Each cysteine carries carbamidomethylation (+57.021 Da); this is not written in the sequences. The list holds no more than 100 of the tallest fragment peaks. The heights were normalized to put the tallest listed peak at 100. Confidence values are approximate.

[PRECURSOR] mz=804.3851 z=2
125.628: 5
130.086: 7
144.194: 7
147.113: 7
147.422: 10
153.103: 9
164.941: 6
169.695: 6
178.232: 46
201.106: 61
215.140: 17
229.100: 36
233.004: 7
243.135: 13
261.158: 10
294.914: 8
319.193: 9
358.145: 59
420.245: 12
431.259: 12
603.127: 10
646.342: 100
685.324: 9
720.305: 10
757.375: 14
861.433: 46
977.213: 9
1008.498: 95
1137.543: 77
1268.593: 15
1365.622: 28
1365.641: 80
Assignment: IEPMEFSQPETTAK
Match probability: 99%
Mods: none; Mass error: +0.5 ppm; Protein match: STAGA complex 65 subunit gamma-like (LOC113503060, A0A7E5WIR3); Location: 302-315; Organism: Trichoplusia ni; Neutral mass: 1606.756 Da; Residues the ladder does not order: I1-E2, S7-Q8, P9-E10, T12-A13
Peak annotations:
- 147.113: y1
- 319.193: y3
- 420.245: y4
- 646.342: y6
- 861.433: y8
- 1008.498: y9
- 1137.543: y10
- 1268.593: y11
- 1365.641: y12
- 243.135: b2
- 130.086: y1-NH3
- 757.375: y7-NH3
- 215.140: a2
- 201.106: int PM-CO
- 229.100: int PM
- 358.145: int EPM
- 720.305: int PMEFSQ

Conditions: The study covers Spodoptera frugiperda and Trichoplusia ni. Recorded for this sample: strain: High Five; material: cells; extract: tryptic peptides, high pH reversed-phase prefractionated; method: MaxQuant Andromeda peak list, HCD FTMS. Digested with trypsin. Note that fragments of known charge are reported as if singly charged.